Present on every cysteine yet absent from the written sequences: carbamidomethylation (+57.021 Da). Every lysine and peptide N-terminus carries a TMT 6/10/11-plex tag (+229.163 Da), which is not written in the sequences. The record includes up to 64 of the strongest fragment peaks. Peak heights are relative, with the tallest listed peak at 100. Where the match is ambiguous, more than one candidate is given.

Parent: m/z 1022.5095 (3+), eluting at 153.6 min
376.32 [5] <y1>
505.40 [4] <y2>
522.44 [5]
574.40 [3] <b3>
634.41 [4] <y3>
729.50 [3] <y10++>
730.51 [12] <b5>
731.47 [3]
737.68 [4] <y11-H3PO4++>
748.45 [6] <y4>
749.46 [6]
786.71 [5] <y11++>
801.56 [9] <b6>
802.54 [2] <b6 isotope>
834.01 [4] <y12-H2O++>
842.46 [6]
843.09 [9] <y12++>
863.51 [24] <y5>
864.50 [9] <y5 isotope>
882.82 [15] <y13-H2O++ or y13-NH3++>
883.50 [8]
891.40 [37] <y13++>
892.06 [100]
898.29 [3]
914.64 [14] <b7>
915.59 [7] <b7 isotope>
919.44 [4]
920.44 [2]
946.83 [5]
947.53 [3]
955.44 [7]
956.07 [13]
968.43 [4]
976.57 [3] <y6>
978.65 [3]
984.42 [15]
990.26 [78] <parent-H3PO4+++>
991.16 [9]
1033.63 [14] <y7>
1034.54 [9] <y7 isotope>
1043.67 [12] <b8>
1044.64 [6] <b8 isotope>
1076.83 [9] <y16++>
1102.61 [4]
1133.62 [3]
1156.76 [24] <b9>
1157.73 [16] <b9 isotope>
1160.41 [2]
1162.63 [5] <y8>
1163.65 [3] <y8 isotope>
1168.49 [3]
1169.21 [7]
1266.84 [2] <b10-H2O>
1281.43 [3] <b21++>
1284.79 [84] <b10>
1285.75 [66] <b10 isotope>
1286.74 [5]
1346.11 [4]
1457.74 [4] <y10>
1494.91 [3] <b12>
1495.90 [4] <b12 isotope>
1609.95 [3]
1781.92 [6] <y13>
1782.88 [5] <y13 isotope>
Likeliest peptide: TQDGVALEIQPLNS[Phospho]QEGIDNEEK (0.95)
Modified residues: phosphorylation on S14; Theoretical neutral mass: 3064.5008 Da; Mass error: +1.9 ppm; Intensity explained: 70%; Bond coverage: 18 of 22; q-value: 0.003; Protein's organism: Homo sapiens; Order taken from the database: T1-D3, G4-V5, S14-Q15

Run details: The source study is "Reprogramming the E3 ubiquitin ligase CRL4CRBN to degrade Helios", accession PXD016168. Sample species: Homo sapiens. Recorded for this sample: run type: fraction series; strain: Jurkat; material: cells; health: T-cell acute lymphoblastic leukemia cell line; time: 4 hours; tmt channels: vehicle (DMSO) x3, ALV1 1 µM, ALV2 1 µM; fraction: 14. Proteolysis was carried out with trypsin. The measurements used Orbitrap Fusion Lumos as the mass spectrometer and CID for fragmentation. Fragments were measured at unit resolution, so match them within 0.5 m/z.